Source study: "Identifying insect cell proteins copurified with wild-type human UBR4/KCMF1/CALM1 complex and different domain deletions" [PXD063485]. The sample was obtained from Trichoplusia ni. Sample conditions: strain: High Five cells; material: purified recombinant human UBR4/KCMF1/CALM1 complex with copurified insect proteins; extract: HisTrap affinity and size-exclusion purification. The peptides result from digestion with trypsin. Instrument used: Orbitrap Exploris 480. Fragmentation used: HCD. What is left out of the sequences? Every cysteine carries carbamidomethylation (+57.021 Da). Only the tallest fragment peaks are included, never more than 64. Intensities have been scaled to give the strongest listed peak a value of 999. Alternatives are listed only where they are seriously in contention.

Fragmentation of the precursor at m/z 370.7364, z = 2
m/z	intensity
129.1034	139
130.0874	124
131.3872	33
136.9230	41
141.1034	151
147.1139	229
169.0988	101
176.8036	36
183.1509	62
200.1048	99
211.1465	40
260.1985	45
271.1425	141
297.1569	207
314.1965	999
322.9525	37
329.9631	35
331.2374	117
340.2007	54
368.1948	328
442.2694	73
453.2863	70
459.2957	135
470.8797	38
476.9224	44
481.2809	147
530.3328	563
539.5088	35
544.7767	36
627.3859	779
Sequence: LPAQALK, probability 0.99
Formula: C34H61N9O9
Calculated mass: 739.4592 Da
Error: -1.3 ppm
Explained intensity: 92%
Cleavages seen: 6 of 6
Source protein: Maternal protein tudor-like isoform X1 (LOC113498000, A0A7E5VZE7)
Taxon: Trichoplusia ni
Measured neutral mass: 739.458 Da
Stretches of unproven order: none
Peak annotations:
mz,ion
129.1034,y1-H2O
130.0874,y1-NH3
141.1034,internal PA-CO
147.1139,y1
169.0988,internal PA
183.1509,a2
200.1048,internal AQ
211.1465,b2
260.1985,y2
271.1425,internal AQA
297.1569,internal PAQ
314.1965,y6^2+
331.2374,y3
368.1948,internal PAQA
442.2694,y4-NH3
453.2863,a5
459.2957,y4
481.2809,b5
530.3328,y5
627.3859,y6